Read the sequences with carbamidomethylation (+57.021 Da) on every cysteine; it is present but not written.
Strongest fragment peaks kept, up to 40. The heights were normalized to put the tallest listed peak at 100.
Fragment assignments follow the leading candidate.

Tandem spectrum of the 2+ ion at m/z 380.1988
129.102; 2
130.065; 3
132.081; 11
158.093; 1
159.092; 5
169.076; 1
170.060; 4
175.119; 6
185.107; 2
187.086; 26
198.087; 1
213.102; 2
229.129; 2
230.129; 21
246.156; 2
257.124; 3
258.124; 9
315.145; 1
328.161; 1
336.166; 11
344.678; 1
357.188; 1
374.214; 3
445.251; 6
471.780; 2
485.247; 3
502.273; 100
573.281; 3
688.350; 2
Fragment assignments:
158.093 → y(1)-NH3
159.092 → imm. W
175.119 → y(1)
229.129 → y(2)-NH3
230.129 → a(2)
246.156 → y(2)
257.124 → GAQ internal
258.124 → b(2)
315.145 → b(3)
328.161 → GAQA internal
336.166 → y(6)-NH3^2
344.678 → y(6)^2
357.188 → y(3)-NH3
374.214 → y(3)
445.251 → y(4)
485.247 → y(5)-NH3
502.273 → y(5)
688.350 → y(6)
Best match: AWGAQAR (prob. 99%)
Calculated mass: 758.3824 Da
Error: +0.9 ppm
Share of listed intensity explained: 76%
Protein match: Amyloid-beta A4 precursor protein-binding family B member 3 (APBB3, O95704)
Protein positions: 424-430
Observed mass: 758.383 Da

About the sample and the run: Organism: Homo sapiens. Protein cleavage by trypsin. Which fragmentation method? HCD.